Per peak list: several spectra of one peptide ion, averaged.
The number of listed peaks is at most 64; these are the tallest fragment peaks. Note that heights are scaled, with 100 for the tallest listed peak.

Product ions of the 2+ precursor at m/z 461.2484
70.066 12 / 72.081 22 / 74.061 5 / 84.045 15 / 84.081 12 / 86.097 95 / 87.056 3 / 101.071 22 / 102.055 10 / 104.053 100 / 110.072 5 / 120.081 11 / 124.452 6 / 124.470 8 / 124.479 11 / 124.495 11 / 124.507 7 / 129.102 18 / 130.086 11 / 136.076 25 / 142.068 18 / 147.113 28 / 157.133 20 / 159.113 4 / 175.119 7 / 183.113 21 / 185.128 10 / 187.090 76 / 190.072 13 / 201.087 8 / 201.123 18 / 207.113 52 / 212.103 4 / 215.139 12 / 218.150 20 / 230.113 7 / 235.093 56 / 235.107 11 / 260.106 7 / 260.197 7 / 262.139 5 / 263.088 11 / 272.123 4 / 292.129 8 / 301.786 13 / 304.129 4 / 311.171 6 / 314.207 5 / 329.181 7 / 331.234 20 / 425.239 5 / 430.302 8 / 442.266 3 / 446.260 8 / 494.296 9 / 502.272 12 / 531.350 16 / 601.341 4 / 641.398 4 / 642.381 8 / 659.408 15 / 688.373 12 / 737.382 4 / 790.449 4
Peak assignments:
  147.113 y1 +K
  218.150 y2 +A
  331.234 y3 +L
  430.302 y4 +V
  531.350 y5 +T
  659.408 y6 +Q
  790.449 y7 +M
  263.088 b2 +MM
  129.102 y1-H2O
  130.086 y1-NH3
  201.123 y2-NH3
  314.207 y3-NH3
  641.398 y6-H2O
  642.381 y6-NH3
  235.093 a2
  157.133 internal-LA-CO
  185.128 internal-LA
  212.103 internal-QT-H2O
  230.113 internal-QT
  260.106 internal-MQ
  311.171 internal-QTV-H2O
  329.181 internal-QTV
  442.266 internal-QTVL
  72.081 immonium V
  74.061 immonium T
  84.045 immonium Q-NH3
  84.081 immonium K-NH3
  86.097 immonium L/I
  101.071 immonium Q
  104.053 immonium M
Possible peptides:
  MMQTVLAK, almost certain
Chemical formula: C39H72N10O11S2
Monoisotopic mass: 920.4823 Da
Bonds covered: 7 of 7
Protein: Tryptophan biosynthesis protein TrpCF (trpC, P00909)
Protein's organism: Escherichia coli

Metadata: Source organism: Escherichia coli. The fragments were produced by HCD.